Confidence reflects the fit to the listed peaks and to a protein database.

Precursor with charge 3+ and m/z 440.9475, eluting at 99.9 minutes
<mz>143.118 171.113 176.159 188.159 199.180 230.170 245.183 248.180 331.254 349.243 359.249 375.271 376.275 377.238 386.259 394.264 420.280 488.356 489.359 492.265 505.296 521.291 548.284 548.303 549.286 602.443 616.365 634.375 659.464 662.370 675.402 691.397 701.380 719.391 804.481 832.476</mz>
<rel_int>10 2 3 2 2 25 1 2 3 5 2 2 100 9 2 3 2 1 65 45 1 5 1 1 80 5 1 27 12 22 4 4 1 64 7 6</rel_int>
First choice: (+229.16)-FDGIGLIK(+229.16)
Posterior probability: 99%
Molecular formula: C57[13C]8H107N11[15N]2O15 | Calculated monoisotopic mass: 1319.8219 Da | Mass error: -0.9 ppm | Cleavages seen: 7 of 7 | Protein match: GH20802p (Dmel\CG2233, Q9W3L4) | Taxon: Drosophila melanogaster | Residues the ladder does not order: none
Fragment matches:
376.275 y1+
489.359 y2+
245.183 y2++
602.443 y3+
659.464 y4+
377.238 b1+
492.265 b2+
549.286 b3+
662.370 b4+
719.391 b5+
832.476 b6+
359.249 y1-NH3+
701.380 b5-H2O+
349.243 a1+
521.291 a3+
634.375 a4+
691.397 a5+
804.481 a6+
143.118 int(GI-CO)
171.113 int(GI)
230.170 cleaved tag

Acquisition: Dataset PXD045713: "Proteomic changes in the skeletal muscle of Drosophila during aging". The material is from Drosophila melanogaster. The sample: run type: fraction series; strain: w1118; material: thorax (skeletal muscle), male; mixed conditions: age 1 week and 8 weeks; fraction: 7. Proteins were cut into peptides with trypsin. Setup: Orbitrap Fusion, HCD.